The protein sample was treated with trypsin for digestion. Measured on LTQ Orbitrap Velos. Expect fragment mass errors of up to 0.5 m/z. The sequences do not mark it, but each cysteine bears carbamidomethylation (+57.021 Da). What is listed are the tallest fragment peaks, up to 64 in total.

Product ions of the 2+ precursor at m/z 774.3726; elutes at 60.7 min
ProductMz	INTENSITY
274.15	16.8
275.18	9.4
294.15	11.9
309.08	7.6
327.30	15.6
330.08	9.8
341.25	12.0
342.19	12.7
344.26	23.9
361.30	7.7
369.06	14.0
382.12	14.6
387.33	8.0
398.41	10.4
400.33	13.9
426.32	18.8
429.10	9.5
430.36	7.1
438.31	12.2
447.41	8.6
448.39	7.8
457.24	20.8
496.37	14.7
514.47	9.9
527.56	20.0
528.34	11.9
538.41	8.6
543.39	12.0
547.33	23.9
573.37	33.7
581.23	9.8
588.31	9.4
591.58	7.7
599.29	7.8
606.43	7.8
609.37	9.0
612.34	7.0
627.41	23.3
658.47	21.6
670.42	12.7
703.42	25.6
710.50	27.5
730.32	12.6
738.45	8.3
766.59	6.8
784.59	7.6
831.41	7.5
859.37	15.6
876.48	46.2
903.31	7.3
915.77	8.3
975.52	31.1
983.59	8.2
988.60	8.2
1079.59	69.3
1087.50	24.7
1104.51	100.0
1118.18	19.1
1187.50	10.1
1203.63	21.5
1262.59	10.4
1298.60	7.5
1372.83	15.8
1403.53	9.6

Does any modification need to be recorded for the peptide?
No reportable modification.

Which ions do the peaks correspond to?
y3 +EGR = 361.30, y5 +DA = 547.33, y8 +NNT = 876.48, y9 +V = 975.52, y10 +E = 1104.51, y11 +V = 1203.63, b6 = 573.37, b12 = 1187.50, y3-17 = 344.26, y10-17 = 1087.50, b4-18 = 327.30, b5-18 = 426.32, b10-18 = 983.59, b13-18 = 1298.60

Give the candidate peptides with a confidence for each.
SGVTVEVNNTDAEGR, secure